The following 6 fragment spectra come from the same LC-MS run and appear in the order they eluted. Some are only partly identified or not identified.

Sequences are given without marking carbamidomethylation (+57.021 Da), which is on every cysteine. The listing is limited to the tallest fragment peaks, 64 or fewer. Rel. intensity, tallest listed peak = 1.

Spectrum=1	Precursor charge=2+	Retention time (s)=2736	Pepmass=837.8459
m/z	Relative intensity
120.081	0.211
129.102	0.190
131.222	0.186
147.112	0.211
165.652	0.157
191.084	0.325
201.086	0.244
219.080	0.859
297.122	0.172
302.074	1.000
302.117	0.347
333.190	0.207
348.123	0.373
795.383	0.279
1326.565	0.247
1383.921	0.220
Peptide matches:
* M[+15.9949]AESCTNSSVEEWK isolated at M+1 0.90
Explained intensity: 51% | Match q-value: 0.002
Peak labels: 129.102 [y1-18], 147.112 [y1], 191.084 [a2], 201.086 [internal AE], 219.080 [b2], 333.190 [y2], 348.123 [b3], 1326.565 [y11]

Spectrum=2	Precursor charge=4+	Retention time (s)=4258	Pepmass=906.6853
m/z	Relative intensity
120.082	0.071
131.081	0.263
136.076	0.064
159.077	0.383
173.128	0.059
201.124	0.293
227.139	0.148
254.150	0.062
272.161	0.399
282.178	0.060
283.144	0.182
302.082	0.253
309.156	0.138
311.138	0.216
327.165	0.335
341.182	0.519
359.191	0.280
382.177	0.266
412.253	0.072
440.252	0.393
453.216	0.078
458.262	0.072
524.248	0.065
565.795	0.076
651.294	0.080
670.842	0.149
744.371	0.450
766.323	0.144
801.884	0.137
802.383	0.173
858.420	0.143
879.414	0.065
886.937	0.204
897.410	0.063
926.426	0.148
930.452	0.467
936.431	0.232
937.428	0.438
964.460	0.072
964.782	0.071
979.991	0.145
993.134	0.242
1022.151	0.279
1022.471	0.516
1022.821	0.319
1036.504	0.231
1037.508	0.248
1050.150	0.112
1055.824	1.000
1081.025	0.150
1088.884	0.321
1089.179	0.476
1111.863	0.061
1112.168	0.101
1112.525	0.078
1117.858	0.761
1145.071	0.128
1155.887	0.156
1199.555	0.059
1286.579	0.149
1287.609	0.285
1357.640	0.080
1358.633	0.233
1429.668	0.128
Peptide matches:
* SAISVTSSLDEEDKSDVSGLDFGTENTRPVHSSR isolated at M+1 0.99
Explained intensity: 54% | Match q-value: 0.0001
Peak labels: 120.082 [imm(F)], 131.081 [a2], 159.077 [b2], 173.128 [internal IS-28], 201.124 [internal IS], 254.150 [b3-18], 272.161 [b3], 341.182 [b4-18], 359.191 [b4], 440.252 [b5-18], 458.262 [b5], 670.842 [y12(2+)], 744.371 [y13(2+)], 801.884 [y14(2+)], 802.383 [y14(2+) isotope], 858.420 [y15(2+)], 886.937 [y16(2+)], 926.426 [y25(3+)], 930.452 [y17(2+)], 979.991 [y18(2+)], 993.134 [y27(3+)], 1022.151 [y28(3+)], 1037.508 [y19(2+)], 1055.824 [y29(3+)], 1081.025 [y20(2+)], 1117.858 [y31(3+)], 1145.071 [y21(2+)]

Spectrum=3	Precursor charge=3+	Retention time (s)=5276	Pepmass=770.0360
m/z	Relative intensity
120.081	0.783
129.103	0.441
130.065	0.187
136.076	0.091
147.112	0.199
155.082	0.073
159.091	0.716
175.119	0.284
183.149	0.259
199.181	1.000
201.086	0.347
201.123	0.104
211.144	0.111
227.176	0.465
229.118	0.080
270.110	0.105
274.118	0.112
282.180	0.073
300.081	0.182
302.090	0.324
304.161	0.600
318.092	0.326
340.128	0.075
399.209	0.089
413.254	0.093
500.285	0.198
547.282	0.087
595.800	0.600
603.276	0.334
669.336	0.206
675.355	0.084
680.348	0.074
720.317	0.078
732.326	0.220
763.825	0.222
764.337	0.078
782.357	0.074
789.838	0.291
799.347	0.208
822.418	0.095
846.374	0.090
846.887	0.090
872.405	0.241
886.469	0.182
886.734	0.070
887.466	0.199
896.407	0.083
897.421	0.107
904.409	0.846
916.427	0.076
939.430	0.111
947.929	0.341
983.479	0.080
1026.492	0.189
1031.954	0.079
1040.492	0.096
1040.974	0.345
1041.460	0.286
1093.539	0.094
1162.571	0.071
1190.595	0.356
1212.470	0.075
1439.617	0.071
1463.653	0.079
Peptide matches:
* LIWSPLASGGLGGSSM[+15.9949]DDKDER isolated at M+1 0.90
Explained intensity: 47% | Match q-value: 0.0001
Peak labels: 159.091 [imm(W)], 175.119 [y1], 183.149 [internal PL-28], 199.181 [a2], 211.144 [internal PL], 227.176 [b2], 274.118 [internal WS], 282.180 [internal PLA], 304.161 [y2], 413.254 [b3], 500.285 [b4], 547.282 [y4], 720.317 [y14(2+)], 763.825 [y15(2+)], 799.347 [y16(2+)], 846.887 [y17-18(2+)], 872.405 [y18-64(2+)], 904.409 [y18(2+)], 939.430 [y19-17(2+)], 947.929 [y19(2+)], 1031.954 [y20-18(2+)], 1040.974 [y20(2+)], 1212.470 [y11], 1439.617 [y14]

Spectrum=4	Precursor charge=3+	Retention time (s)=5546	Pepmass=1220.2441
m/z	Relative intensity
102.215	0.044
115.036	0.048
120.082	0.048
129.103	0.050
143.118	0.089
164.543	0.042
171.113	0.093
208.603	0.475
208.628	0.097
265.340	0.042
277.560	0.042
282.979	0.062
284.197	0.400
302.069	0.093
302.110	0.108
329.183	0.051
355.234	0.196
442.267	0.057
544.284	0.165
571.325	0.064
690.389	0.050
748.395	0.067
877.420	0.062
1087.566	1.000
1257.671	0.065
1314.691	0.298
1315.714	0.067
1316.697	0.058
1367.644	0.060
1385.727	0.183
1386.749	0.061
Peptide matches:
* AVIASFTNFEDSSSNQKDEAMAGGLPIESASDLQK isolated at M+1 0.65
* AVIASFTNFEDSSSN[+0.9840]QKDEAMAGGLPIESASDLQK 0.10
* AVIASFTN[+0.9840]FEDSSSNQKDEAMAGGLPIESASDLQK 0.10
* anything else 0.15
Peak labels under the best match: 120.082 [imm(F)], 129.103 [y1-18], 143.118 [a2], 171.113 [b2], 284.197 [b3], 355.234 [b4], 442.267 [b5], 544.284 [y10(2+)], 571.325 [b6-18], 690.389 [b7], 877.420 [y8], 1087.566 [y10], 1257.671 [y12], 1314.691 [y13], 1385.727 [y14]

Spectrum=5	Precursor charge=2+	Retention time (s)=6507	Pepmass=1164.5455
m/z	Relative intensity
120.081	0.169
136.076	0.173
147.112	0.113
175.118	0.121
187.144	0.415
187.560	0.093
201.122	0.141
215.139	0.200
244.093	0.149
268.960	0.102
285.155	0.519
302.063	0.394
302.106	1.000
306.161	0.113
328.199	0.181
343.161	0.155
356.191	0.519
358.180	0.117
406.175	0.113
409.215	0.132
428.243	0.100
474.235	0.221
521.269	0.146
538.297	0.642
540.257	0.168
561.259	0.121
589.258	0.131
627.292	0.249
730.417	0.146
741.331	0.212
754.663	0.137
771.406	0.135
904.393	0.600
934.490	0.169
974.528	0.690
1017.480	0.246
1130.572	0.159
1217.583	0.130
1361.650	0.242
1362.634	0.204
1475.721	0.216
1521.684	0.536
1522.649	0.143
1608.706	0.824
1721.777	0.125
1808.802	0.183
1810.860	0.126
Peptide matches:
* GLNAYSISCGSSLLYNSMFSR isolated at M+1 0.99
Explained intensity: 48% | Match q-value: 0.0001
Peak labels: 120.081 [imm(F)], 136.076 [imm(Y)], 175.118 [y1], 201.122 [internal SI], 285.155 [b3], 328.199 [a4], 356.191 [b4], 409.215 [y3], 540.257 [y4], 589.258 [b6-17], 627.292 [y5], 741.331 [y6], 904.393 [y7], 1017.480 [y8], 1130.572 [y9], 1217.583 [y10], 1361.650 [y12], 1521.684 [y13], 1608.706 [y14], 1721.777 [y15], 1808.802 [y16]

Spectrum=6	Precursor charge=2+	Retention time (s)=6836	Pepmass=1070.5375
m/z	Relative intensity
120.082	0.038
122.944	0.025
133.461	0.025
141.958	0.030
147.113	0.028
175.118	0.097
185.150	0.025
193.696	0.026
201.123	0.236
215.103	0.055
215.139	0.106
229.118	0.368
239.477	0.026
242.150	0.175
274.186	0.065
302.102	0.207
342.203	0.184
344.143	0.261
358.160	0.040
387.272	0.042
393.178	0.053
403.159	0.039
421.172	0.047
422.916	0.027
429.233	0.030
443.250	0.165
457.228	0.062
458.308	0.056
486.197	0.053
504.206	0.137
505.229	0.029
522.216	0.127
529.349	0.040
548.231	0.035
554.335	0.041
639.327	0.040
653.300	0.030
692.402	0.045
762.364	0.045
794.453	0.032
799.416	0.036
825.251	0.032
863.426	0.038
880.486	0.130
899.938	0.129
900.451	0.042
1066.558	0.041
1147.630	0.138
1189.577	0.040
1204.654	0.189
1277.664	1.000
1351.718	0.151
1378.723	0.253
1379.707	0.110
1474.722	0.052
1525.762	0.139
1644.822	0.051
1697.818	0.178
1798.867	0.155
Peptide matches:
* DLITN[+0.9840]GFTPNWSTYAALVR 0.95
Explained intensity: 60% | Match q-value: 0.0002
Peak labels: 120.082 [imm(F)], 175.118 [y1], 201.123 [a2], 215.139 [internal IT], 229.118 [b2], 274.186 [y2], 342.203 [b3], 387.272 [y3], 421.172 [internal TN[+0.9840]GF], 443.250 [b4], 458.308 [y4], 529.349 [y5], 639.327 [y11(2+)], 692.402 [y6], 762.364 [b7], 863.426 [b8], 880.486 [y8], 899.938 [y16(2+)], 1066.558 [y9], 1277.664 [y11], 1378.723 [y12], 1525.762 [y13], 1697.818 [y15], 1798.867 [y16]

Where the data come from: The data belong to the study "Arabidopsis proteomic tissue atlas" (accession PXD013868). In terms of species, the sample is from Arabidopsis thaliana. Conditions of this sample: strain: Columbia-0; genotype: wild type. The digesting enzyme was trypsin. Instrument used: Q Exactive HF. Fragmentation used: HCD.